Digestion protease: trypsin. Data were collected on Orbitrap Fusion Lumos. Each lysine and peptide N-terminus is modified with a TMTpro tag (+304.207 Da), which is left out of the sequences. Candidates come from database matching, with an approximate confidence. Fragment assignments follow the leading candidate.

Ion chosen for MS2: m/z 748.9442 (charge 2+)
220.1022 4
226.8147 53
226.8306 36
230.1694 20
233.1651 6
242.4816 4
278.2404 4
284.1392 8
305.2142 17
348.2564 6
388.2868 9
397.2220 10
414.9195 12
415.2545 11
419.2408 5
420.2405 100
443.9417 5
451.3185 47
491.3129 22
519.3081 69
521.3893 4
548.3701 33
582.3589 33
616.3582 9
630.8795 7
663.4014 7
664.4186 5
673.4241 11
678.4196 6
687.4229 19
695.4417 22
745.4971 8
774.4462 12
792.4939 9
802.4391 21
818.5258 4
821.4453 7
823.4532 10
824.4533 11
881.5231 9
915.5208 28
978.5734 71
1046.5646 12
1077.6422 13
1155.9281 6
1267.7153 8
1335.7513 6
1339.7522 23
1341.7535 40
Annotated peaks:
451.3185: y1
582.3589: y2
695.4417: y3
881.5231: y4
978.5734: y5
1077.6422: y6
420.2405: b1
519.3081: b2
616.3582: b3
802.4391: b4
915.5208: b5
1046.5646: b6
678.4196: y3-NH3
491.3129: a2
774.4462: a4
284.1392: int PW
397.2220: int PWL
305.2142: tag ion
Proposed peptide: DVPWLMK
Confidence: 0.99
Modified residues: only the fixed ones
Theoretical neutral mass: 1495.8718 Da
Cleavages seen: 6 of 6
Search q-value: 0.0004
Order taken from the database: none